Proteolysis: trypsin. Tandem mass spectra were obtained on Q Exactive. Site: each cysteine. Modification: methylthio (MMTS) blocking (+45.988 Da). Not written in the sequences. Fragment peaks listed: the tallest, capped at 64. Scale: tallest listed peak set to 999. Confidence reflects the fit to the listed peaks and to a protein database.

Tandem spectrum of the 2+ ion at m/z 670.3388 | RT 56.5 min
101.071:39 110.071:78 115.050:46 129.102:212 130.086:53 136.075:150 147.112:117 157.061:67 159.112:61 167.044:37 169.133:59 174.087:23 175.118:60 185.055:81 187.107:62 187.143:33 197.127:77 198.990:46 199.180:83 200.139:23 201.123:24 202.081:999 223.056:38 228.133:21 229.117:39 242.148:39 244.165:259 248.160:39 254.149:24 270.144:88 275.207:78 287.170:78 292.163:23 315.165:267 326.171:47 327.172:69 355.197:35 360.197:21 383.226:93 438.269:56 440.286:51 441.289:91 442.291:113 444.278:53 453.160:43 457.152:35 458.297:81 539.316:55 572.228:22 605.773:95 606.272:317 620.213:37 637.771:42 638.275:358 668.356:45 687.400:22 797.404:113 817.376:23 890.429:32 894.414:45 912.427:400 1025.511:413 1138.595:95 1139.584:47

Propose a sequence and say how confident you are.
SNIIDEETYKK
Confidence: near certain, 99%

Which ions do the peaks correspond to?
* 129.102 = y1-18
* 130.086 = y1-17
* 136.075 = imm. Y
* 147.112 = y1
* 174.087 = a2
* 185.055 = b2-17
* 200.139 = int NI-28
* 201.123 = int ID-28
* 202.081 = b2
* 228.133 = int NI
* 229.117 = int ID
* 275.207 = y2
* 287.170 = a3
* 292.163 = int YK
* 315.165 = b3
* 326.171 = y5-17(2+)
* 438.269 = y3
* 539.316 = y4
* 668.356 = y5
* 797.404 = y6
* 894.414 = y7-18
* 912.427 = y7
* 1025.511 = y8
* 1138.595 = y9

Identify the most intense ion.
m/z 202.081: b2, the first 2 residues (SN), charge 1+.